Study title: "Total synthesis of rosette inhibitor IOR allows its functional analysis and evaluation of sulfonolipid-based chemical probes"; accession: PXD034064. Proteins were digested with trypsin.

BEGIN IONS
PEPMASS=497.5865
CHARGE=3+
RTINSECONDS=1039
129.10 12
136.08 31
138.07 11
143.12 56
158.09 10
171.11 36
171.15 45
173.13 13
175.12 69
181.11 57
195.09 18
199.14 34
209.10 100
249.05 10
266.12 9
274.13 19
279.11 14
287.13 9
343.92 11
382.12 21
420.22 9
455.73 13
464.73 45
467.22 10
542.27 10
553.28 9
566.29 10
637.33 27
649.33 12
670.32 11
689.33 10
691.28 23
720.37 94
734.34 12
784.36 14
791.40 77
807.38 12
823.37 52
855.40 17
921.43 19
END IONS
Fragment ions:
175.12,y1 +R
542.27,y4 +THE
670.32,y5 +Q
807.38,y6 +H
921.43,y7 +N
553.28,y9^2 +AI
689.33,y13^2
171.11,b2 +LG
158.09,y1-NH3
287.13,y2-NH3
143.12,a2
ID: LGSGAAINHQTHER (0.99)
Modified residues: none; Share of listed intensity explained: 23%; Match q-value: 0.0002; Protein match: Serine/threonine protein kinase (PTSG_07039, F2UDV6); Residues: 103-116; Observed mass: 1489.738 Da; Order taken from the database: S3-A5, A6-I7, T11-E13
Probably co-isolated: HAM(ox)AVYER (2+, m/z 496.73): b2 209.10, y3 467.22, y4 566.29, y5 637.33, y7 855.40